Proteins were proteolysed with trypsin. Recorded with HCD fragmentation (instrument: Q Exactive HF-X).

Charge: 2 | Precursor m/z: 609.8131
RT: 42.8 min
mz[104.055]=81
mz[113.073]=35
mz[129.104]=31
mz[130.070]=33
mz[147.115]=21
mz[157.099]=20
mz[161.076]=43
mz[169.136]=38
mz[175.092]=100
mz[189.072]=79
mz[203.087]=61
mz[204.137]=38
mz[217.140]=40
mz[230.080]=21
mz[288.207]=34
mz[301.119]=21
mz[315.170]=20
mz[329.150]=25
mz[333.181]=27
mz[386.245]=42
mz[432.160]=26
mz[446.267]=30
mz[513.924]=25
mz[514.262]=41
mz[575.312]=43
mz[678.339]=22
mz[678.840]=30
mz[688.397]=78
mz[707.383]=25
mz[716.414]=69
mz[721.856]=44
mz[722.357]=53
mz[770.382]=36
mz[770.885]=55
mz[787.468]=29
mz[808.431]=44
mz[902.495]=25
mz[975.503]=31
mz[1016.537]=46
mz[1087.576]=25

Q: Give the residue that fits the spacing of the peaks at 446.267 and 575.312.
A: That is a gap of 129.045, so it matches glutamate (E) (residue mass 129.043).

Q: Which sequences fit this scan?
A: MANDVIEIEGK
Assignment confidence: very strong

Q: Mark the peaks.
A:
104.055  immonium M
129.104  y1-H2O
147.115  y1
175.092  a2
203.087  b2
204.137  y2
230.080  internal-ND
301.119  internal-AND
315.170  y3-H2O
329.150  internal-NDV
333.181  y3
432.160  b4
446.267  y4
575.312  y5
688.397  y6
787.468  y7
902.495  y8
1016.537  y9
1087.576  y10

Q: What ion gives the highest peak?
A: The m/z 175.092 peak is a2, meaning the first 2 residues (MA), charge 1+, minus CO.